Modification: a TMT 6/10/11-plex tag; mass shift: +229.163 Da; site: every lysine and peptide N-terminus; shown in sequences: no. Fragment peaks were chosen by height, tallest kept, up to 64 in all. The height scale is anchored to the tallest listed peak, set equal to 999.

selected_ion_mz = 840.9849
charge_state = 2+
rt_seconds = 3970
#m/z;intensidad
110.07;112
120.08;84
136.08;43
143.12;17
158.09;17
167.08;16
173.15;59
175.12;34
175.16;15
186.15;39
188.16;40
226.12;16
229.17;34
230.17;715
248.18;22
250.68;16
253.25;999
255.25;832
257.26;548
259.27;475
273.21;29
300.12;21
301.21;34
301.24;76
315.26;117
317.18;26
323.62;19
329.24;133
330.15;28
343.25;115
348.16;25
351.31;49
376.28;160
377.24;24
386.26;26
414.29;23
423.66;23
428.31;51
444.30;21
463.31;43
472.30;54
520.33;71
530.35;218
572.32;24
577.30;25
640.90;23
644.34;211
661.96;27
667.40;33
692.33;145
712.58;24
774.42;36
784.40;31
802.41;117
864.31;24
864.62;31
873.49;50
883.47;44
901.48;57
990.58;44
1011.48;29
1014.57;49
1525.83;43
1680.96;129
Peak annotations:
376.28,y1
463.31,y2
520.33,y3
667.40,y4
343.25,b1
472.30,b2
644.34,b4
802.41,b6
901.48,b7
1014.57,b8
784.40,b6-H2O
883.47,b7-H2O
315.26,a1
444.30,a2
774.42,a6
873.49,a7
1680.96,parent
120.08,F immonium
230.17,tag ion
Best hit: LEGDASVLFGSK (confidence 0.99)
Mods: only the fixed ones | Mass error: +3.1 ppm | Cleavages seen: 9 of 11 | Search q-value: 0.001 | Order not fixed by the main ion series: G3-D4, A5-S6

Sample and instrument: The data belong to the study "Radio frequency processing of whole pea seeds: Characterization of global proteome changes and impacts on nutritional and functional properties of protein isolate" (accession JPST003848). The sample analysed here came from Lathyrus oleraceus subsp. oleraceus. Experimental condition: material: seed protein isolate. The enzyme used for digestion was trypsin. Acquired on Q Exactive.